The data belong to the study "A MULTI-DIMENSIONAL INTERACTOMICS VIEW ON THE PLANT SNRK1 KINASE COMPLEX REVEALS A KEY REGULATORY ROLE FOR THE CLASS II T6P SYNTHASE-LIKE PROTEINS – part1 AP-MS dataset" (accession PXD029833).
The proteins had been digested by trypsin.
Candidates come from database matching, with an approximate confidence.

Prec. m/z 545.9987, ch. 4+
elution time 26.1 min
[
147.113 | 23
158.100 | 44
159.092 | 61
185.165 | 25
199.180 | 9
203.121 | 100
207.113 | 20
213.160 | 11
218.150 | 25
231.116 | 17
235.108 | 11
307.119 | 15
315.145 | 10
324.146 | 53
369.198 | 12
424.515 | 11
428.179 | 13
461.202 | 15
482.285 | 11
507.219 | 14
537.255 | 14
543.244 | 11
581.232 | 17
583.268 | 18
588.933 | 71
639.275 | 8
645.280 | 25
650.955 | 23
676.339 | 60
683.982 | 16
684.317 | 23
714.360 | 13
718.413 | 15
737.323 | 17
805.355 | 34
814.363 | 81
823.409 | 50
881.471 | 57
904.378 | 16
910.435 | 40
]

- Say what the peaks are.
  147.11 y1; 218.15 y2; 676.34 y6; 823.41 y7; 910.44 y8; 814.36 y14++; 543.24 y14+++; 588.93 y15+++; 650.96 y16+++; 683.98 y17+++; 231.12 b2; 424.52 b10+++; 737.32 y13-NH3++; 805.36 y14-H2O++; 203.12 a2; 207.11 internal SF-CO; 235.11 internal SF; 315.15 internal WQ; 324.15 internal WH; 461.20 internal WHH; 159.09 imm. W; 684.32 y17+++ isotope

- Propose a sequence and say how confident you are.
  MVWHHQEADHSFGSWQAK
Reliability: 0.99

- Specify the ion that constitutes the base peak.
  m/z 203.121 corresponds to a2, i.e. the first 2 residues (MV), charge 1+, minus CO.

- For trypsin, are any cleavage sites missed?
  Zero missed sites.